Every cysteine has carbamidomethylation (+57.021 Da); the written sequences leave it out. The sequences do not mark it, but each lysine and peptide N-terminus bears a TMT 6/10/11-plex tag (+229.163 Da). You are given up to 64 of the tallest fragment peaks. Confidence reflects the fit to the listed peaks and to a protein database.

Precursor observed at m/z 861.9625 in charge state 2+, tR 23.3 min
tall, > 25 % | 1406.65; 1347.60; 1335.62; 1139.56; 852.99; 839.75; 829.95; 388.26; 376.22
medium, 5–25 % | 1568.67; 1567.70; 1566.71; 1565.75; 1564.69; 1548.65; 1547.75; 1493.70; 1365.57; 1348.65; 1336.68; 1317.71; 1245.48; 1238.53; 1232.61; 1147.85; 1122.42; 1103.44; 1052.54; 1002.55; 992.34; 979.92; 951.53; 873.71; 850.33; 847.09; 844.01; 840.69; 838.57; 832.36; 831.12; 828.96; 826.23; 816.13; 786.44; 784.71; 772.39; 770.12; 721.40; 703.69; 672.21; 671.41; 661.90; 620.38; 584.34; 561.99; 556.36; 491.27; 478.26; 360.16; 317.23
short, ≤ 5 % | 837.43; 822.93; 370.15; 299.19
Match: SAPVSTTETEDK (prob. 0.99)
Molecular formula: C67[13C]8H125N15[15N]2O28
Calculated mass: 1721.9089 Da
Precursor error: +0.9 ppm
Matched intensity: 58%
Bond coverage: 11 of 11
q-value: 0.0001
Source protein: Intermembrane lipid transfer protein VPS13A (VPS13A, Q96RL7)
Residues: 1021-1032
Protein's organism: Homo sapiens
Observed mass: 1721.910 Da
Interpreted peaks:
ion	m/z
b(1)	317.23
a(2)	360.16
b(2)-H2O	370.15
y(1)	376.22
b(2)	388.26
y(2)	491.27
a(4)	556.36
b(4)	584.34
y(3)	620.38
b(5)	671.41
y(4)	721.40
b(6)	772.39
y(5)	850.33
precursor-H2O²⁺	852.99
y(6)	951.53
b(8)	1002.55
y(7)	1052.54
b(9)	1103.44
y(8)	1139.56
b(10)	1232.61
y(9)	1238.53
y(10)-H2O	1317.71
y(10)	1335.62
y(10) M+1	1336.68
b(11)	1347.60
b(11) M+1	1348.65
y(11)	1406.65

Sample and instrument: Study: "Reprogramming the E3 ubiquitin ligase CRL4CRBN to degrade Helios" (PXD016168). The sample was obtained from Homo sapiens. Sample details: run type: fraction series; strain: Jurkat; material: cells; health: T-cell acute lymphoblastic leukemia cell line; time: 4 hours; tmt channels: vehicle (DMSO) x3, ALV1 1 µM, ALV2 1 µM; fraction: 6. Proteins were cut into peptides with trypsin. Acquisition details: instrument Orbitrap Fusion Lumos, fragmentation CID. The fragment scans are low resolution (about ±0.5 m/z).